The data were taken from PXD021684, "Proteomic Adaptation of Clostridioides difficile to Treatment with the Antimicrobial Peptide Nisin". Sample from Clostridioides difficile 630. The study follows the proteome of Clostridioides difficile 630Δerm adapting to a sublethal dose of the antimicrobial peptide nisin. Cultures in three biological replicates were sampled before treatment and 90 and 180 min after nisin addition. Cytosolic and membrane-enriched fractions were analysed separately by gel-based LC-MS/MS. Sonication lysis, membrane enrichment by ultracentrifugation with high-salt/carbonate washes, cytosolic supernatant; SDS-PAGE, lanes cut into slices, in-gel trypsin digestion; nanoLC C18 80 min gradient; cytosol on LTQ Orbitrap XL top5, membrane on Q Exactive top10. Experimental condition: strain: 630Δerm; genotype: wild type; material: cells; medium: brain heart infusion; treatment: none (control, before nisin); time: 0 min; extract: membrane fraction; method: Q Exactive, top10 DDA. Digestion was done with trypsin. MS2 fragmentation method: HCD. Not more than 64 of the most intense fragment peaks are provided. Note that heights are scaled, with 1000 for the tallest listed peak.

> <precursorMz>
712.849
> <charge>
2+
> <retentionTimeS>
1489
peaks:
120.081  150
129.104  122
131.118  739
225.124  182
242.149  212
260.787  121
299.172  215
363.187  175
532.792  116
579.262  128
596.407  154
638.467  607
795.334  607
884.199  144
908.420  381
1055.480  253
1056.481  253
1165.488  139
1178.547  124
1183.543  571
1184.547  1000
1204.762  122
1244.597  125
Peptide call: LQGAFISESESEK
Probability: 99%
Calculated mass: 1423.6831 Da | Matched intensity: 49% | Cleavages seen: 7 of 12 | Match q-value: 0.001 | From protein: DNA FtsK/SpoIIIE translocase (ftsK, Q18BI9) | Position in protein: 687-699 | Residues whose order the peaks leave open: L1-Q2, S7-E8, S9-E10, S11-K13
Fragment ions: 363.187 y3 | 579.262 y5 | 795.334 y7 | 908.420 y8 | 1055.480 y9 | 1183.543 y11 | 242.149 b2 | 299.172 b3 | 129.104 y1-H2O | 225.124 b2-NH3 | 120.081 imm. F | 1056.481 y9 isotope